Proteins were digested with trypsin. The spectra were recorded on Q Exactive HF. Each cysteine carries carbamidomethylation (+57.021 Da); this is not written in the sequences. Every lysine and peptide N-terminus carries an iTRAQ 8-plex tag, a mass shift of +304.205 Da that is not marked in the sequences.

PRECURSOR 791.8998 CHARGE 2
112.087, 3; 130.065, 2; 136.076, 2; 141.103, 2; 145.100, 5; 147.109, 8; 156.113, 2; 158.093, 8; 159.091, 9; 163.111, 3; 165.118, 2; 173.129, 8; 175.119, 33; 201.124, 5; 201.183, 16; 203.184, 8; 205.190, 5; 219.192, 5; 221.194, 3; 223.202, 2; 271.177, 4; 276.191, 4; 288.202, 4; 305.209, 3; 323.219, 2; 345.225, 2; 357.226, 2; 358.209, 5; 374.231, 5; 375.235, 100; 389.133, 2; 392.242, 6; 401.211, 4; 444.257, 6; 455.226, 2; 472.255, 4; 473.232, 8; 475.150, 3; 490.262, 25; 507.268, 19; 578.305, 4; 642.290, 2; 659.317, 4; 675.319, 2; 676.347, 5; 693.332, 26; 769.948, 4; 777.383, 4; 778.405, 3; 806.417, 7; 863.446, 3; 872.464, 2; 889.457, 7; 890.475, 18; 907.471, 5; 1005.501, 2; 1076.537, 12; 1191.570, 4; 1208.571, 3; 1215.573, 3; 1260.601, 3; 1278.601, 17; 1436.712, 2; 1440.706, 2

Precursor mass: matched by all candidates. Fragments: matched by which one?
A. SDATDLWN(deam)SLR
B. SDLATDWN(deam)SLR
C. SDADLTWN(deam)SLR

Result: C, SDADLTWN(deam)SLR.

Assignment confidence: confident, 99%
Explained peaks: y1 at 175.119, y2 at 288.202, y3 at 375.235, y4 at 490.262, y5 at 676.347, y6 at 777.383, y7 at 890.475, y8 at 1005.501, y9 at 1076.537, y10 at 1191.570, b1 at 392.242, b2 at 507.268, b3 at 578.305, b4 at 693.332, b5 at 806.417, b6 at 907.471, b8 at 1208.571, y1-NH3 at 158.093, y2-NH3 at 271.177, y3-H2O at 357.226, y3-NH3 at 358.209, y4-H2O at 472.255, y4-NH3 at 473.232, y5-NH3 at 659.317, y7-H2O at 872.464, b4-H2O at 675.319, b6-H2O at 889.457, b9-NH3 at 1278.601, int. SL-CO at 173.129, int. SL at 201.124, immonium R-NH3 at 112.087, immonium W at 159.091